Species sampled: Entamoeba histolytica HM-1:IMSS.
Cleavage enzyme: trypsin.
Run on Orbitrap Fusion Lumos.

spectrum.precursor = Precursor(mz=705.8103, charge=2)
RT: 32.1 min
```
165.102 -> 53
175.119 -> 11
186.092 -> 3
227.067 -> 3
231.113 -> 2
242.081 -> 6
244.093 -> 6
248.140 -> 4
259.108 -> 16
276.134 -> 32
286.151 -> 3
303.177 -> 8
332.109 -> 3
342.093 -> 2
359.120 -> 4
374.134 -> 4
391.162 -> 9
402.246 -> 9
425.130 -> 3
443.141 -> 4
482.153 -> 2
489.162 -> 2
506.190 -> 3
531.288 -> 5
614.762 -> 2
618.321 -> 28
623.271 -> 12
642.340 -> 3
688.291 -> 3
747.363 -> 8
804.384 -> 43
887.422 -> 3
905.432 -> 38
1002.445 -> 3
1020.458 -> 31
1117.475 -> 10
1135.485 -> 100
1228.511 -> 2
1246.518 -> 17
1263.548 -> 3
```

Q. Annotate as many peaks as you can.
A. 1135.485: y10, 804.384: y7, 905.432: y8, 276.134: b2, 1020.458: y9, 618.321: y5, 1246.518: y11-NH3, 259.108: b2-NH3, 623.271: y11-H2O++, 175.119: y1, 1117.475: y10-H2O, 402.246: y3, 391.162: b3, 747.363: y6, 303.177: y2, 244.093: int QD, 531.288: y4, 359.120: int QDD, 374.134: b3-NH3, 248.140: a2, 1263.548: y11, 286.151: y2-NH3, 1002.445: y9-H2O, 887.422: y8-H2O, 506.190: b4, 332.109: int DDT, 489.162: b4-NH3

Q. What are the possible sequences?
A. FQDDTGESEVQR
P(correct): 0.99

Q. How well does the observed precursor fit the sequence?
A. Theory gives m/z 705.8102; the error is then +0.1 ppm.